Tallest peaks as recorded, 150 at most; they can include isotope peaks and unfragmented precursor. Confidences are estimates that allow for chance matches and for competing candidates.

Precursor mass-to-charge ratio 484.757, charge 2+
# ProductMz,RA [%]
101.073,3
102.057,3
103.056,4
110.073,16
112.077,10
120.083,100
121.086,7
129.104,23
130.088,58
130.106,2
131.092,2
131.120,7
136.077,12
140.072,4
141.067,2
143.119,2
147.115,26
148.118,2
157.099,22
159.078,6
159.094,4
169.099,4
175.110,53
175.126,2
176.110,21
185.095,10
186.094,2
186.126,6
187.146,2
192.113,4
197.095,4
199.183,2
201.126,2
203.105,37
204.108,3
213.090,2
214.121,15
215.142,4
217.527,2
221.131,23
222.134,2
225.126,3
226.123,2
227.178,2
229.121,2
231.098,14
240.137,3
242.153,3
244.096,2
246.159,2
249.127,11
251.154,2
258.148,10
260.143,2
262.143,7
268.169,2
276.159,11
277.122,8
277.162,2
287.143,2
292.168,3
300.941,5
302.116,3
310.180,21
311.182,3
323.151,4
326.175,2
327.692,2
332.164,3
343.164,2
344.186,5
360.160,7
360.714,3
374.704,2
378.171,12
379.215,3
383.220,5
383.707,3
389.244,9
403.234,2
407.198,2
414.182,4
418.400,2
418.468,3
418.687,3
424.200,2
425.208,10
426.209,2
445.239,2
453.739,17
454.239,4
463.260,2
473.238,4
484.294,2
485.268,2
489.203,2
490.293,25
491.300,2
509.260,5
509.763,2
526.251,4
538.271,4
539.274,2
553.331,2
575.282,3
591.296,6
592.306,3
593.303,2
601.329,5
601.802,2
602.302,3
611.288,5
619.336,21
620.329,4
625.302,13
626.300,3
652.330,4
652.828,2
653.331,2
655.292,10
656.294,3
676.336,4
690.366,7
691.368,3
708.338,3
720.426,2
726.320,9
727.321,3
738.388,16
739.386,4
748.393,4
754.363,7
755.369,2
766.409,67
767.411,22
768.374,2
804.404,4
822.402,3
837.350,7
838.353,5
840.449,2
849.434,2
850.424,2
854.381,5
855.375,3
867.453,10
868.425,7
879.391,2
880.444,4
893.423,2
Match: TTFETLEK [0.99]
Molecular formula: C43H69N9O16 | Calculated monoisotopic mass: 967.4862 Da | Bond coverage: 7 of 7 | Protein match: 5-bromo-4-chloroindolyl phosphate hydrolysis family protein (RAK27_16025, A0AAW9JTI7) | Protein positions: 181-188 | Residues whose order the peaks leave open: none
Annotated peaks: 120.083 (F immonium), 766.409 (y(6)), 130.088 (y(1)-NH3), 175.110 (a(2)), 203.105 (b(2)), 147.115 (y(1)), 490.293 (y(4)), 129.104 (y(1)-H2O), 221.131 (int. TF-CO), 767.411 (y(6) isotope), 619.336 (y(5)), 378.171 (int. TFE), 276.159 (y(2)), 249.127 (int. TF), 258.148 (y(2)-H2O), 867.453 (y(7)), 185.095 (b(2)-H2O), 389.244 (y(3)), 277.122 (int. FE), 360.160 (int. TFE-H2O), 121.086 (F immonium isotope), 601.329 (y(5)-H2O), 344.186 (int. ETL), 215.142 (int. TL), 748.393 (y(6)-H2O), 102.057 (E immonium), 383.707 (y(6)++), 204.108 (b(2) isotope), 822.402 (b(7)), 332.164 (b(3)-H2O), 222.134 (int. TF-CO isotope), 326.175 (int. ETL-H2O), 277.162 (y(2) isotope), 130.106 (y(1)-H2O isotope), 148.118 (y(1) isotope), 491.300 (y(4) isotope), 187.146 (int. TL-CO), 850.424 (y(7)-NH3), 374.704 (y(6)-H2O++), 131.092 (y(1)-NH3 isotope)
Probably mixed in: VNVEM[Oxidation]FGR (2+), giving 214.121 (b(2)), 379.215 (y(3)), 526.251 (y(4)), 655.292 (y(5)), 754.363 (y(6))

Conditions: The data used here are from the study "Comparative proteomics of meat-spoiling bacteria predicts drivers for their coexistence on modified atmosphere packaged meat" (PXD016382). Conditions of this sample: material: bacterial cells; medium: meat simulation medium; time: exponential growth phase. Proteins were subjected to digestion with trypsin. Data were collected with HCD fragmentation on Q Exactive HF-X.